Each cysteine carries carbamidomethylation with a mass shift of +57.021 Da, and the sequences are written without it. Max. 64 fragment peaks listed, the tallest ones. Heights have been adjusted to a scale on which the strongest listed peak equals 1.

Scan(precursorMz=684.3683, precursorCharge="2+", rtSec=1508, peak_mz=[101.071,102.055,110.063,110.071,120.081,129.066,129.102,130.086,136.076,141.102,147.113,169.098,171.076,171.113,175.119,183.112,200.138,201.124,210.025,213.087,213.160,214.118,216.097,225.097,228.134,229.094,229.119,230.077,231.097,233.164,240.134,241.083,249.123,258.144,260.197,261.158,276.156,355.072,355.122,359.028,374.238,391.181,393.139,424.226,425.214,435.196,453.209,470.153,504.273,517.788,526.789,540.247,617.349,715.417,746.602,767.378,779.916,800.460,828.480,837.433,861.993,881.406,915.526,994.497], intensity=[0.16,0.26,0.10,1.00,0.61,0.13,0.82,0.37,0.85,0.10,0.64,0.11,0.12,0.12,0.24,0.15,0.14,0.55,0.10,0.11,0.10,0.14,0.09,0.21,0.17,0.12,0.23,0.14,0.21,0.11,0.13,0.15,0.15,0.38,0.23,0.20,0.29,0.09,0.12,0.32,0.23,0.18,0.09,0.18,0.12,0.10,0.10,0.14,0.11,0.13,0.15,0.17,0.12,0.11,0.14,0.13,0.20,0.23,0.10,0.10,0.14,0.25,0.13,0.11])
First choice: DLSHSINNINLK, 99%
Error: +1.1 ppm; Matched intensity: 41%; Backbone bonds with an ion: 10 of 11; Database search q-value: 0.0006; Taxon: Plasmodium falciparum; Measured neutral mass: 1366.722 Da
Assignments:
110.071,immonium H
129.102,y1-H2O
130.086,y1-NH3
147.113,y1
201.124,a2
229.119,b2
260.197,y2
374.238,y3
425.214,a4
435.196,b4-H2O
453.209,b4
517.788,y9-H2O++
526.789,y9++
540.247,b5
715.417,y6
767.378,b7
828.480,y7
881.406,b8
915.526,y8
994.497,b9

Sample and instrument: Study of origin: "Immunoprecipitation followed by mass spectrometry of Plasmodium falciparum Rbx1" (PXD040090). The material is from Plasmodium falciparum 3D7. Conditions of this sample: genotype: episomal PfRbx1-myc expression; treatment: Myc-Trap immunoprecipitation; extract: anti-Myc immunoprecipitate eluate. Digested with trypsin. Instrument = Q Exactive HF; fragmentation = HCD.